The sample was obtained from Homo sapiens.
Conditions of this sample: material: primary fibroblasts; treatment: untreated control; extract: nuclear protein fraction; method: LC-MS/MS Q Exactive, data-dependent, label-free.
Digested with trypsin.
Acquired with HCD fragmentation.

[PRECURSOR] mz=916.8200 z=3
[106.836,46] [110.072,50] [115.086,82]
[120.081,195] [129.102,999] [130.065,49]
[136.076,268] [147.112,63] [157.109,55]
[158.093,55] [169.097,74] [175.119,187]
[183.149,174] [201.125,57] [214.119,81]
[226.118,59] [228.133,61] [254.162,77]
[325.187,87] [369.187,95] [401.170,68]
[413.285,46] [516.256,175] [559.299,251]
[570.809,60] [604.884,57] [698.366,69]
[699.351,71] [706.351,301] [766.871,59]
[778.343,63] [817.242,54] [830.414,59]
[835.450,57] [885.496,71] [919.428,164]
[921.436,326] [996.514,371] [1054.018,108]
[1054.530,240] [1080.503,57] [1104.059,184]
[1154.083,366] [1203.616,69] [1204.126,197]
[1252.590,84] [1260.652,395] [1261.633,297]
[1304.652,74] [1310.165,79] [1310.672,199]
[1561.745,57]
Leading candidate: KVNVTVDYIRPASPATETVPAFSER at M+1 (prob. 0.90)
Modified residues: none
Chemical formula: C122H195N33O39
Backbone bonds with an ion: 9 of 24
From protein: Staphylococcal nuclease domain-containing protein 1 (SND1, Q7KZF4)
Location: 414-438
Precursor neutral mass: 2747.438 Da (M+1 peak)
Peak labels:
[106.836,46](n/a) [110.072,50](n/a) [115.086,82](n/a)
[120.081,195](Imm-F) [129.102,999](n/a) [130.065,49](n/a)
[136.076,268](Imm-Y) [147.112,63](n/a) [157.109,55](y1-H2O)
[158.093,55](y1-NH3) [169.097,74](n/a) [175.119,187](y1)
[183.149,174](n/a) [201.125,57](n/a) [214.119,81](n/a)
[226.118,59](n/a) [228.133,61](n/a) [254.162,77](n/a)
[325.187,87](b3-NH3) [369.187,95](n/a) [401.170,68](n/a)
[413.285,46](n/a) [516.256,175](n/a) [559.299,251](n/a)
[570.809,60](n/a) [604.884,57](n/a) [698.366,69](n/a)
[699.351,71](n/a) [706.351,301](y6) [766.871,59](n/a)
[778.343,63](n/a) [817.242,54](n/a) [830.414,59](n/a)
[835.450,57](n/a) [885.496,71](n/a) [919.428,164](n/a)
[921.436,326](n/a) [996.514,371](y18^2) [1054.018,108](y19^2)
[1054.530,240](n/a) [1080.503,57](n/a) [1104.059,184](n/a)
[1154.083,366](y21^2) [1203.616,69](y22^2) [1204.126,197](y22^2 13C)
[1252.590,84](n/a) [1260.652,395](y23^2) [1261.633,297](n/a)
[1304.652,74](y12) [1310.165,79](y24^2) [1310.672,199](y24^2 13C)
[1561.745,57](n/a)